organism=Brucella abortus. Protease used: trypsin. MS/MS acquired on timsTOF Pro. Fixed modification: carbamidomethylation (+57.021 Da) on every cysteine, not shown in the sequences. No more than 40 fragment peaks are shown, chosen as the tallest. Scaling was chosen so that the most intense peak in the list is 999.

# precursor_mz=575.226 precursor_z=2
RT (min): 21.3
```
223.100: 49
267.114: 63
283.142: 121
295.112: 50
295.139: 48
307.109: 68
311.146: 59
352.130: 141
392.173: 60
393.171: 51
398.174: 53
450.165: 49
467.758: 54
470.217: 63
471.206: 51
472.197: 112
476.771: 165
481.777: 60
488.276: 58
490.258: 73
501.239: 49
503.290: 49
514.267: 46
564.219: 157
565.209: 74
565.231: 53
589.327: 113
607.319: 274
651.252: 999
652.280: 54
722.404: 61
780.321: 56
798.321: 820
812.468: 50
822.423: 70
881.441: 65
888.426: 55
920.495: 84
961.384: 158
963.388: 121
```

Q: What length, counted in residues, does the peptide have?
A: Number of residues: 10.

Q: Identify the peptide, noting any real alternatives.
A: GMYFSGDGCR - very high, 99%

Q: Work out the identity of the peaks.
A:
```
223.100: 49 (unknown)
267.114: 63 (internal MY-28)
283.142: 121 (unknown)
295.112: 50 (internal MY)
295.139: 48 (unknown)
307.109: 68 (unknown)
311.146: 59 (unknown)
352.130: 141 (b3)
392.173: 60 (y3)
393.171: 51 (unknown)
398.174: 53 (internal YFS)
450.165: 49 (unknown)
467.758: 54 (unknown)
470.217: 63 (unknown)
471.206: 51 (unknown)
472.197: 112 (unknown)
476.771: 165 (unknown)
481.777: 60 (unknown)
488.276: 58 (unknown)
490.258: 73 (unknown)
501.239: 49 (unknown)
503.290: 49 (unknown)
514.267: 46 (unknown)
564.219: 157 (y5)
565.209: 74 (unknown)
565.231: 53 (unknown)
589.327: 113 (unknown)
607.319: 274 (unknown)
651.252: 999 (y6)
652.280: 54 (unknown)
722.404: 61 (unknown)
780.321: 56 (unknown)
798.321: 820 (y7)
812.468: 50 (unknown)
822.423: 70 (unknown)
881.441: 65 (unknown)
888.426: 55 (unknown)
920.495: 84 (unknown)
961.384: 158 (y8)
963.388: 121 (unknown)
```

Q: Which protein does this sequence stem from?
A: Acetyl-coenzyme A synthetase (acsA, Q57B76), residues 494 to 503.

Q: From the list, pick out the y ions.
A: y3, y5, y6, y7 and y8.